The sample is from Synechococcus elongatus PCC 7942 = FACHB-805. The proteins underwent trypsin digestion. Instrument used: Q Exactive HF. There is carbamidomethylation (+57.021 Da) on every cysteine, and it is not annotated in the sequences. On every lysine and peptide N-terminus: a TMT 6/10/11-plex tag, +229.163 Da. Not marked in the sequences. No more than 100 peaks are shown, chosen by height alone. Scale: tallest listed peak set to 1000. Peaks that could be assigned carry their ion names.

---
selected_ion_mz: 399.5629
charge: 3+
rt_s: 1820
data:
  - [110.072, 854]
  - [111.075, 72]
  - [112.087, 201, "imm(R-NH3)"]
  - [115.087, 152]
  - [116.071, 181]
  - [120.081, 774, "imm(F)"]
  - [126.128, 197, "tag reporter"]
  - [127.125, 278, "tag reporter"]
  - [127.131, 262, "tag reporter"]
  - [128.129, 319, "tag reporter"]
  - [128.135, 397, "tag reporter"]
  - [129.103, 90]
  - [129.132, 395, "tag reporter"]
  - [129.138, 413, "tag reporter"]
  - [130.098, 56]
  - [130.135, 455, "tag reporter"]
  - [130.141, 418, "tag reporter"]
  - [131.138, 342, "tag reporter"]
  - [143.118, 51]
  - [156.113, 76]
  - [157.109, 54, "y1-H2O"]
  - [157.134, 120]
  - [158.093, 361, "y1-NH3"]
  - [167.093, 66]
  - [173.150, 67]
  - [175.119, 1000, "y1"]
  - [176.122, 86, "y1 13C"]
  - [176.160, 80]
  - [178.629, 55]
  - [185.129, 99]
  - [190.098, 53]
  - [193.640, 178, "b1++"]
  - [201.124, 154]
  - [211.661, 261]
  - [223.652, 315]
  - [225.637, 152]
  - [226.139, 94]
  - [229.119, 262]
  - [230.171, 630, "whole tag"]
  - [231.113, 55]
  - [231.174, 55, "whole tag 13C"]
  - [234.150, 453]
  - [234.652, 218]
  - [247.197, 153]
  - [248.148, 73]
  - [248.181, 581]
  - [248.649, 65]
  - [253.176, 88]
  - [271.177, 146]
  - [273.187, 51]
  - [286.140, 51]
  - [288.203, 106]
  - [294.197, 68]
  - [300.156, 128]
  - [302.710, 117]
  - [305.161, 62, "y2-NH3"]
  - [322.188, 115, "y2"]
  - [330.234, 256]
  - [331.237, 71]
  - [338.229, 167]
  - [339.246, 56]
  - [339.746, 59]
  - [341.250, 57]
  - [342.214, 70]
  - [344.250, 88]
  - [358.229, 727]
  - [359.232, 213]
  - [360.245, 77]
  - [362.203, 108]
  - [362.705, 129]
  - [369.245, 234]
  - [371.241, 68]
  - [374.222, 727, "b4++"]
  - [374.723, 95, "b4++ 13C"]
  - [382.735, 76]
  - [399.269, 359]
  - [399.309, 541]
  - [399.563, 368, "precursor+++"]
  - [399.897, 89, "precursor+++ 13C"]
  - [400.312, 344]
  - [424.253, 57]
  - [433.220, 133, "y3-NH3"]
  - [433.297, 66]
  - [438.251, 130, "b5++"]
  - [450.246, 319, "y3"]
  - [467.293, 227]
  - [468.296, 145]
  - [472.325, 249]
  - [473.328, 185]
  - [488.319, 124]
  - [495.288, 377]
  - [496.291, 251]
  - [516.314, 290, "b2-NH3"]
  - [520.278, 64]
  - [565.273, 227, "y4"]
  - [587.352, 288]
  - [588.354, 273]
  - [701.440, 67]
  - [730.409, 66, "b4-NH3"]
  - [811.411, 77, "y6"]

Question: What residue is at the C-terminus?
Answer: R, that is, arginine.

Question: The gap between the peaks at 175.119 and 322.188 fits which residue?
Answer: For a gap of 147.069, the match is phenylalanine (F), with residue mass 147.068.

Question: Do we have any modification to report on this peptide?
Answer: No reportable modification.

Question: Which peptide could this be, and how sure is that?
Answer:
1. RFVDQFR - 99%

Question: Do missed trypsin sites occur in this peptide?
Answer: 1 missed: after R1.

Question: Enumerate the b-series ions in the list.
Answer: b1, b4 and b5.